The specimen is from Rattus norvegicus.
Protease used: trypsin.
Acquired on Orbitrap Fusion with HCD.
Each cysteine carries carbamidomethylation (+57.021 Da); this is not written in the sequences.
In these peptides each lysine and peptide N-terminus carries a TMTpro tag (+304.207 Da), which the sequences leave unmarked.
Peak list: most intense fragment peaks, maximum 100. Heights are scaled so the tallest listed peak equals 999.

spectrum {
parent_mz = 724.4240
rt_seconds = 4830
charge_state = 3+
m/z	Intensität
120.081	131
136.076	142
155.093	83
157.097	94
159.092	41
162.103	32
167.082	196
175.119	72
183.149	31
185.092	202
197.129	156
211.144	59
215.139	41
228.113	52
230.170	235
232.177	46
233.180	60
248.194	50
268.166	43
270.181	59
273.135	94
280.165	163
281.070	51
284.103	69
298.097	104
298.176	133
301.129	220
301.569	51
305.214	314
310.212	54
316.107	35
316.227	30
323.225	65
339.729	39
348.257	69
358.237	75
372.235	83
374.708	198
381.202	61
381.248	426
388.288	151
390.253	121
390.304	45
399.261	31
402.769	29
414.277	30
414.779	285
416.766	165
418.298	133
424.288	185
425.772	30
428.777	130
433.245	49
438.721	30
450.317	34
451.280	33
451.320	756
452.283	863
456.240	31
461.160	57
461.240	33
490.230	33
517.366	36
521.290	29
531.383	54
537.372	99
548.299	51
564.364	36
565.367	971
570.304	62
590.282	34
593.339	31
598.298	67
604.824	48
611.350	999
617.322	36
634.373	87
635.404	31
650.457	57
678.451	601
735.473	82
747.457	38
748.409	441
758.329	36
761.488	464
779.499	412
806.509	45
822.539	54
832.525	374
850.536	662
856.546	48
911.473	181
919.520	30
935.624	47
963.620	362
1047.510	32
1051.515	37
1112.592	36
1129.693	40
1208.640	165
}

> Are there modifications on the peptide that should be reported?
No reportable modification.

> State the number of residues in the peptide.
13 amino acid residues.

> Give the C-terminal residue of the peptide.
Lysine, written K.

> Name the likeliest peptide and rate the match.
{"FIITALPSIYHCK": "secure, 99%"}

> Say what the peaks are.
120.081 imm. F | 136.076 imm. Y | 157.097 internal PS-CO | 167.082 internal PS-H2O | 183.149 internal LP-CO | 185.092 internal PS | 197.129 internal IT-H2O | 211.144 internal LP | 215.139 internal IT | 273.135 internal YH-CO | 280.165 internal LPS-H2O | 298.097 internal HC | 298.176 internal LPS | 301.129 internal YH | 305.214 whole tag | 374.708 y3(2+) | 399.261 internal IITA | 424.288 a1 | 451.320 y1 | 452.283 b1 | 456.240 y4(2+) | 461.160 internal YHC | 461.240 internal PSIY | 537.372 a2 | 565.367 b2 | 593.339 y2-H2O | 598.298 internal PSIYH | 604.824 y7(2+) | 611.350 y2 | 650.457 a3 | 678.451 b3 | 748.409 y3 | 758.329 internal PSIYHC | 761.488 b4-H2O | 779.499 b4 | 822.539 a5 | 832.525 b5-H2O | 850.536 b5 | 911.473 y4 | 935.624 a6 | 963.620 b6 | 1129.693 b8-H2O | 1208.640 y7

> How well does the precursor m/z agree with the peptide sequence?
Theoretical m/z 724.4229; mass error +1.5 ppm.

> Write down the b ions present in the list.
b1, b2, b3, b4, b5 and b6.

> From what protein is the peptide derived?
Thioredoxin-related transmembrane protein 1 (Tmx1, A0A8I6A1Z5), residues 165 to 177.